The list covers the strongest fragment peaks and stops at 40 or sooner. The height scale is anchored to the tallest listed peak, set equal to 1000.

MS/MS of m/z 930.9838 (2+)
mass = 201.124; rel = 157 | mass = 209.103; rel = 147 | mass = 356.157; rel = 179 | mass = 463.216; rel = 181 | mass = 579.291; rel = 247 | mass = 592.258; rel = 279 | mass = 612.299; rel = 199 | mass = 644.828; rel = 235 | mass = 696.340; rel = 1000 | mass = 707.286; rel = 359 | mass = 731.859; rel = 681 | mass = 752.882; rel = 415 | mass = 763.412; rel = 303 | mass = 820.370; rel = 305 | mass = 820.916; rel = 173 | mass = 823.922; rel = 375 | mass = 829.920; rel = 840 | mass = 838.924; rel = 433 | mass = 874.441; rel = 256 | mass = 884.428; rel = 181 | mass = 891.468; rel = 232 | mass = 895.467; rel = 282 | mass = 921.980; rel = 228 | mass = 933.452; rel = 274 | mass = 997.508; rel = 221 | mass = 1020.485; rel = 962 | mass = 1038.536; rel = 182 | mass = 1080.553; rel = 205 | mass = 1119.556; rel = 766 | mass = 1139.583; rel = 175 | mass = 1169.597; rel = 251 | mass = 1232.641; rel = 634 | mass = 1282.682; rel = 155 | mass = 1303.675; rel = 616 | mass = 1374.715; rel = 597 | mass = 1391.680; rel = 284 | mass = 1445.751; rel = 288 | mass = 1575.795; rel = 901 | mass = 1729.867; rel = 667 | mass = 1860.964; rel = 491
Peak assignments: y4 463.216, y5 592.258, y6 707.286, y7 820.370, y8 933.452, y9 1020.485, y10 1119.556, y11 1232.641, y12 1303.675, y13 1374.715, y14 1445.751, y17^2 874.441, b2 201.124, y17-H2O 1729.867, b7-NH3 612.299, precursor-H2O^2 921.980, precursor 1860.964
Peptide matches: {"ISNTAAALVSLLDENDSK": "99%"}
PTMs: none
Elemental formula: C78H133N21O31
Theoretical neutral mass: 1859.9476 Da
Precursor mass error: +2.9 ppm
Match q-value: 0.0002
Source protein: Nucleoporin NUP60 (NUP60, P39705)
Protein's organism: Saccharomyces cerevisiae
Measured neutral mass: 1859.953 Da
Order not shown by the fragments: N3-T4, N15-K18

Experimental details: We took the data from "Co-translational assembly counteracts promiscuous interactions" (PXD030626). The origin of the sample is Saccharomyces cerevisiae. Recorded for this sample: material: affinity pull-down eluate. enzyme=trypsin. The instrument was Orbitrap Fusion Lumos. Multiply charged fragments may be listed at their singly charged m/z, since the data were charge-deconvoluted.